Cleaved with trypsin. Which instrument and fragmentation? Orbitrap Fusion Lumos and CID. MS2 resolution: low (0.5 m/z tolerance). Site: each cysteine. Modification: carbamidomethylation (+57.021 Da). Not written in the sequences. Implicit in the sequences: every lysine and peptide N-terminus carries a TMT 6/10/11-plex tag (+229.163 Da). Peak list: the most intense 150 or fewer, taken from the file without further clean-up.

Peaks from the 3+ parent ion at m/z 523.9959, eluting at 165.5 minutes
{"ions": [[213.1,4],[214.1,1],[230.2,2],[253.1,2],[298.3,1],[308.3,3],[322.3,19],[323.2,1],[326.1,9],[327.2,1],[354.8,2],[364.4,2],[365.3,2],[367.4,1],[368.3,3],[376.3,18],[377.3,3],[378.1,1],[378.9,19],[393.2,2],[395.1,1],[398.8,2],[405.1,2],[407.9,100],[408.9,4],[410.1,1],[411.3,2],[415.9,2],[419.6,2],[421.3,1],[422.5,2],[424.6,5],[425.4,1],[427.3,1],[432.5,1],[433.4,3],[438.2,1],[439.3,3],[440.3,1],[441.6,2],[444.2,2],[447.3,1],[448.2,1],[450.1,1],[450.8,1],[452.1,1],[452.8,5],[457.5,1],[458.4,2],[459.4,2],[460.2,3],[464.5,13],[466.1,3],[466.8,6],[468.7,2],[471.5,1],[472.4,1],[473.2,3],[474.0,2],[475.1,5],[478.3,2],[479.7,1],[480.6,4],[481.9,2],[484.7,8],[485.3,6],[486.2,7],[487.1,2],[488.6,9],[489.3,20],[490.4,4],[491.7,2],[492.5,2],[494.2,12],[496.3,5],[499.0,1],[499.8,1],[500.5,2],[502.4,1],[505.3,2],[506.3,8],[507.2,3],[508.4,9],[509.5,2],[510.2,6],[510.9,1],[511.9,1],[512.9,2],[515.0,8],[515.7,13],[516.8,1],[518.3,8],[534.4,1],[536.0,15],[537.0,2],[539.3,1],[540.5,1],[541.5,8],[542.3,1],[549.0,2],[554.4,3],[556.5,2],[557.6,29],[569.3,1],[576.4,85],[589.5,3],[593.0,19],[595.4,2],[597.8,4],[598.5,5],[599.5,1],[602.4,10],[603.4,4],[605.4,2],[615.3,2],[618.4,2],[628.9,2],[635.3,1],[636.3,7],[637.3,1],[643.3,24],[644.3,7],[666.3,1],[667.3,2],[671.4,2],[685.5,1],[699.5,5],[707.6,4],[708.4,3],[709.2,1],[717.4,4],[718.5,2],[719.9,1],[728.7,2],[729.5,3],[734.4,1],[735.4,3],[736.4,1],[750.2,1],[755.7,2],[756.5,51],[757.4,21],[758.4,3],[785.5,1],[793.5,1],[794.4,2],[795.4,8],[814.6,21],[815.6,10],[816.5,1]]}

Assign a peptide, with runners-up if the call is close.
* YLHIPDIIK - very high

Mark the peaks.
322.3 → b3^2
376.3 → y1
377.3 → y1 13C
378.9 → b4^2
407.9 → y5^2
464.5 → y6^2
478.3 → a2
489.3 → y2
490.4 → y2 13C
506.3 → b2
507.2 → b2 13C
541.5 → b7^2
602.4 → y3
603.4 → y3 13C
643.3 → b3
644.3 → b3 13C
717.4 → y4
718.5 → y4 13C
756.5 → b4
757.4 → b4 13C
814.6 → y5
815.6 → y5 13C

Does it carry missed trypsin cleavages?
Count: 0.